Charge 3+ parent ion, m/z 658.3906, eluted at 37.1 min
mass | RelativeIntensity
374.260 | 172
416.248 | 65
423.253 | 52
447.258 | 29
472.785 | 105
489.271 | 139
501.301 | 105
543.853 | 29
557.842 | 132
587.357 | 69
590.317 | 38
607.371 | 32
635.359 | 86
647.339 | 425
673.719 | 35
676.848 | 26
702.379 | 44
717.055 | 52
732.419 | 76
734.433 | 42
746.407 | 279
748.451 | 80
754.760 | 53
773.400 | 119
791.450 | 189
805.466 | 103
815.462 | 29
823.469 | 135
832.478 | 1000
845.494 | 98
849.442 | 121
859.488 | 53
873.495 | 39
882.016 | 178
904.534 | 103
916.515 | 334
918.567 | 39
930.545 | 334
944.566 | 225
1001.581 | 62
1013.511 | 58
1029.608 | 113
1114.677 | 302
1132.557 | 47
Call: LPVPRPGQVLGLVGTN(+0.98)GIGK
Estimated confidence: 90%
Modifications: deamidation on N16
Elemental formula: C89H153N25O25
Monoisotopic mass: 1972.1469 Da
Precursor mass error: +1.5 ppm
Matched intensity: 72%
Organism: Arabidopsis thaliana
Order taken from the database: P4-Q8, N16-K20
Interpreted peaks: 423.253 [b8 2+] | 472.785 [b9 2+] | 489.271 [y5] | 557.842 [b11 2+] | 590.317 [y6] | 647.339 [y7] | 734.433 [b15-NH3 2+] | 746.407 [y8] | 791.450 [b16-H2O 2+] | 823.469 [y17-H2O 2+] | 832.478 [y17 2+] | 845.494 [b8] | 859.488 [y9] | 873.495 [y18-NH3 2+] | 882.016 [y18 2+] | 916.515 [y10] | 930.545 [y19 2+] | 944.566 [b9] | 1029.608 [y11] | 1114.677 [b11]

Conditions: Organism: Arabidopsis thaliana. Conditions of this sample: material: rosette leaf, StrepTactin affinity eluate. Peptides were generated by digestion with trypsin. The mass spectrometer was Q Exactive.